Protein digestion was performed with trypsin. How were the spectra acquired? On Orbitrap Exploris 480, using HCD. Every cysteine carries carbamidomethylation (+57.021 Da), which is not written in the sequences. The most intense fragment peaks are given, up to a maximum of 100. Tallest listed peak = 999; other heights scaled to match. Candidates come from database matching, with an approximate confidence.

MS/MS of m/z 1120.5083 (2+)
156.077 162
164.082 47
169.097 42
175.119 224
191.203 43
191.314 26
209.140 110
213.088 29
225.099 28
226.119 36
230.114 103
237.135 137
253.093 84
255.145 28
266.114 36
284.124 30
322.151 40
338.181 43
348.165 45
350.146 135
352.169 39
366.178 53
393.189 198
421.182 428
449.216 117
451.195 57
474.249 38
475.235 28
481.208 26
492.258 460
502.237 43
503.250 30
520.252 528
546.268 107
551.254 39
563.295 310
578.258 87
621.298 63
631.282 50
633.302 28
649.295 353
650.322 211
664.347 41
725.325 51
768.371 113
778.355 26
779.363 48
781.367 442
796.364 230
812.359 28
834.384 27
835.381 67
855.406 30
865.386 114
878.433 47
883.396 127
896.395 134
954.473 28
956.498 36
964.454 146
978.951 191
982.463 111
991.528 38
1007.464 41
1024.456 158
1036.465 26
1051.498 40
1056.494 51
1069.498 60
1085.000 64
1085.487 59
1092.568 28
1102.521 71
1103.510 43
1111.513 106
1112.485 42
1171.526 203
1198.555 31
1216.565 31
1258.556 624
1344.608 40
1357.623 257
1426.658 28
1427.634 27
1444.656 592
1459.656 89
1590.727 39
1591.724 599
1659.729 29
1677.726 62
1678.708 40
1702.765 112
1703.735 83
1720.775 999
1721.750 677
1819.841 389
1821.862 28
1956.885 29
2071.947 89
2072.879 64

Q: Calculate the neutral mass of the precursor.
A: In daltons, 2239.002, from (m/z − 1.00728) × 2.

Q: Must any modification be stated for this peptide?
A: None.

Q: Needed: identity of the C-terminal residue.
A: R, arginine.

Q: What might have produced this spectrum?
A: APDHVEFSVSFQDMSPQYR (very strong, 99%)

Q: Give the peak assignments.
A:
169.097 b2
175.119 y1
209.140 internal HV-CO
213.088 internal PD
225.099 internal DH-CO
226.119 internal PQ
237.135 internal HV
253.093 internal DH
266.114 b3-H2O
284.124 b3
338.181 y2
348.165 internal HVE-H2O
350.146 internal PDH
366.178 internal HVE
393.189 a4
421.182 b4
449.216 y3-NH3
481.208 internal DHVE
492.258 a5
502.237 b5-H2O
520.252 b5
546.268 y4-NH3
563.295 y4
578.258 internal PDHVE
621.298 a6
631.282 b6-H2O
633.302 y5-NH3
649.295 b6
650.322 y5
725.325 internal PDHVEF
768.371 a7
778.355 b7-H2O
781.367 y6
796.364 b7
855.406 a8
865.386 b8-H2O
883.396 b8
896.395 y7
954.473 a9
964.454 b9-H2O
978.951 y16²⁺
982.463 b9
1024.456 y8
1036.465 y17²⁺
1069.498 b10
1085.000 y18²⁺
1111.513 p-H2O²⁺
1171.526 y9
1198.555 b11-H2O
1216.565 b11
1258.556 y10
1357.623 y11
1427.634 y12-NH3
1444.656 y12
1459.656 b13
1591.724 y13
1677.726 b15
1702.765 y14-H2O
1703.735 y14-NH3
1720.775 y14
1819.841 y15
1956.885 y16

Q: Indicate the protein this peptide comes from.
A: Vitellogenin (VG, Q27309), residues 1338 to 1356; the same sequence is also encoded elsewhere (other genes: 1).

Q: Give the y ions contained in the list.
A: y1, y2, y4, y5, y6, y7, y8, y9, y10, y11, y12, y13, y14, y15, y16, y17 and y18.

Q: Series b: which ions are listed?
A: b2, b3, b4, b5, b6, b7, b8, b9, b10, b11, b13 and b15.